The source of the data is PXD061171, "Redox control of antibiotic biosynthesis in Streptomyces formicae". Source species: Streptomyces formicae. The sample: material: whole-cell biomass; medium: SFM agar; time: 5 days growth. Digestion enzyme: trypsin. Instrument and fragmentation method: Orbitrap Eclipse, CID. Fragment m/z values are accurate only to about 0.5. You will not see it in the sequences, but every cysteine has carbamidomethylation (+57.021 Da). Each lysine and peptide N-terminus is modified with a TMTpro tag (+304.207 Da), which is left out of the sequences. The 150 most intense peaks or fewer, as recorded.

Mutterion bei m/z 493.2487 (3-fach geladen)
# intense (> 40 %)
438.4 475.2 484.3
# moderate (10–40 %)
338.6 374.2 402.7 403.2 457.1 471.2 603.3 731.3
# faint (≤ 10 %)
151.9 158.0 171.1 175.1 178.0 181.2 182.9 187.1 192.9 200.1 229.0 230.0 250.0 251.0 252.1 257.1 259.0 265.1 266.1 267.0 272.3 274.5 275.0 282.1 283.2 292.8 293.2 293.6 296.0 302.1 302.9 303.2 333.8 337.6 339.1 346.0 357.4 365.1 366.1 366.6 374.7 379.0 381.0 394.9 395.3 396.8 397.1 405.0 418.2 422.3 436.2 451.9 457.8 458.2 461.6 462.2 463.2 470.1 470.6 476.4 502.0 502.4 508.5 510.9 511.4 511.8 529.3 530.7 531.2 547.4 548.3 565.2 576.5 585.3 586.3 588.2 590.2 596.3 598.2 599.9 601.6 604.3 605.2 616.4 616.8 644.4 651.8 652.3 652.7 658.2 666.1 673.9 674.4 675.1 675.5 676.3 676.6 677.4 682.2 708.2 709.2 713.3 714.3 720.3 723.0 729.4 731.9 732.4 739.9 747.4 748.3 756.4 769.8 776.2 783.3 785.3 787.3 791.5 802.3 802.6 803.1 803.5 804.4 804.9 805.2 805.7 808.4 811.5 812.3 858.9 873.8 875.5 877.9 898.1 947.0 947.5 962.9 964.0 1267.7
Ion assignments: y3 +GAR = 303.2, y4 +D = 418.2, y5 +G = 475.2, y6 +Q = 603.3, y6++ = 302.1, y7 +A = 674.4, y7++ = 337.6, y8 +G = 731.3, y8++ = 366.1, b3 +GAD = 548.3, b4 +Q = 676.3, b4++ = 338.6, b5 +A = 747.4, b5++ = 374.2, b6 +G = 804.4, b6++ = 402.7, b7 +A = 875.5, b7++ = 438.4, b9++ +QG = 530.7, b10++ +D = 588.2, b12++ +GA = 652.3, y6-H2O++ = 293.2, y5 iso1 = 476.4, y6 iso1 = 604.3, b5 iso1 = 748.3
Interpretation: GADQAGAQGDGAR - 99%
Modifications: only the fixed ones | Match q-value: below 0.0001 | Order not shown by the fragments: G1-D3, G11-A12